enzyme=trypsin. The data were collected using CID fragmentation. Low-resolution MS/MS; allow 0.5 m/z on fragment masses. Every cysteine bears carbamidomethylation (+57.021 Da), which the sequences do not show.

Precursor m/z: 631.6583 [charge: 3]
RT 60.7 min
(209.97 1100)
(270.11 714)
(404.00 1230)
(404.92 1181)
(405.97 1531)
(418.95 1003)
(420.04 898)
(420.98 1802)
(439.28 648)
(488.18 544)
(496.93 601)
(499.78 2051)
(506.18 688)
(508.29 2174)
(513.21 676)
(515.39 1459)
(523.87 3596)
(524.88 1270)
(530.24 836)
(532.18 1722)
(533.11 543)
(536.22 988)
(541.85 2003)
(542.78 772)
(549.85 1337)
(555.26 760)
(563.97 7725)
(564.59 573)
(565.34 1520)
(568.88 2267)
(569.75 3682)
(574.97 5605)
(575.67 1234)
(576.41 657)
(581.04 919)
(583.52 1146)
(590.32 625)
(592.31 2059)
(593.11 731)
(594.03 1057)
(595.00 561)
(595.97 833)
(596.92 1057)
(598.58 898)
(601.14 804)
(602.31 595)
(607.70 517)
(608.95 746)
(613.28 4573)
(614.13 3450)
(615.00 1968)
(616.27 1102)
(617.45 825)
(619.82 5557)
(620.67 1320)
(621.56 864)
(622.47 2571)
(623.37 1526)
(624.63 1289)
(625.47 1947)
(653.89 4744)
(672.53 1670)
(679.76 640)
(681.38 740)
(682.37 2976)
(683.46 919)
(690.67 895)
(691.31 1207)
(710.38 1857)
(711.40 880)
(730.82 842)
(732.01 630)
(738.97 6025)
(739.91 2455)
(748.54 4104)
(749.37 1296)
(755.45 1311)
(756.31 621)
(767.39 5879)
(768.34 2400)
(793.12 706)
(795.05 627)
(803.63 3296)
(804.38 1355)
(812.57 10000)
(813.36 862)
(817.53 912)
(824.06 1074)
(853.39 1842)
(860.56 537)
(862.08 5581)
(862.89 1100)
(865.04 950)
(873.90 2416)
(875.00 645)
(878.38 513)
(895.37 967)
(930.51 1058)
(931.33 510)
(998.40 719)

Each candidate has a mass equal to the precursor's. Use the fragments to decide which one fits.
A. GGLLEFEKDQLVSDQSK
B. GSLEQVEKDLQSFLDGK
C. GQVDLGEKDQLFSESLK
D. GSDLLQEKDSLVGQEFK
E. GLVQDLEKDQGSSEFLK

E (GLVQDLEKDQGSSEFLK). Matching b and y ions: 4 for A, 6 for B, 7 for C, 6 for D and 21 for E.

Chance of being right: 0.99
Assigned peaks: 536.22 [y4], 710.38 [y6], 767.39 [y7], 895.37 [y8], 569.75 [y10^2+], 748.54 [y13^2+], 812.57 [y14^2+], 862.08 [y15^2+], 574.97 [y15^3+], 270.11 [b3], 513.21 [b5], 755.45 [b7], 998.40 [b9], 499.78 [b9^2+], 563.97 [b10^2+], 592.31 [b11^2+], 817.53 [b15^2+], 873.90 [b16^2+], 711.40 [y6 isotope], 756.31 [b7 isotope], 768.34 [y7 isotope]